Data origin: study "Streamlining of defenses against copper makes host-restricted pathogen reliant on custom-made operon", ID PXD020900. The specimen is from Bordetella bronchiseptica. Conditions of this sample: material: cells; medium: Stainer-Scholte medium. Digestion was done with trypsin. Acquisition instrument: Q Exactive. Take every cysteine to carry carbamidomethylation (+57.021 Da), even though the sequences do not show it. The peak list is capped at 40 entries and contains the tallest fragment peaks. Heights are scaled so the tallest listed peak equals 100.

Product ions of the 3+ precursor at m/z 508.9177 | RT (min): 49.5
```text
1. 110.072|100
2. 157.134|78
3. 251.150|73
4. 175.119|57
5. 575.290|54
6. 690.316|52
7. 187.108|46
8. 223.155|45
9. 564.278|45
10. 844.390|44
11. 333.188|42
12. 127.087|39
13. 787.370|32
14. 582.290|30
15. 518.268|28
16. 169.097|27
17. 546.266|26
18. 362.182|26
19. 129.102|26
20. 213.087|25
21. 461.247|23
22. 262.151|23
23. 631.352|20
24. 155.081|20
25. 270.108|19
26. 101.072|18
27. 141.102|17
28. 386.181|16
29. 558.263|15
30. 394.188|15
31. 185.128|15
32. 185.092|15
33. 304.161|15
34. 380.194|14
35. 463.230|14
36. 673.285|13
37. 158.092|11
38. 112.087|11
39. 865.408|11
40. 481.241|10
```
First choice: HLETTVGPDNQASR
Certainty: high, 99%
Elemental formula: C62H101N21O24
Calculated monoisotopic mass: 1523.7328 Da
Precursor mass error: -1.0 ppm
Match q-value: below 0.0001
Species: Bordetella bronchiseptica
Neutral mass: 1523.731 Da
Explained peaks:
- y1+ +R, 175.119
- y2+ +S, 262.151
- y3+ +A, 333.188
- y4+ +Q, 461.247
- y5+ +N, 575.290
- y6+ +D, 690.316
- y7+ +P, 787.370
- y7++, 394.188
- y8+ +G, 844.390
- b2+ +HL, 251.150
- b3+ +E, 380.194
- b4+ +T, 481.241
- b5+ +T, 582.290
- y1-NH3+, 158.092
- y5-NH3+, 558.263
- y6-NH3+, 673.285
- b3-H2O+, 362.182
- b4-H2O+, 463.230
- b5-H2O+, 564.278
- a2+, 223.155
- internal GP-CO, 127.087
- internal GP, 155.081
- internal PD-CO, 185.092
- internal PD, 213.087
- internal GPD, 270.108
- imm. Q, 101.072
- imm. H, 110.072
- imm. R-NH3, 112.087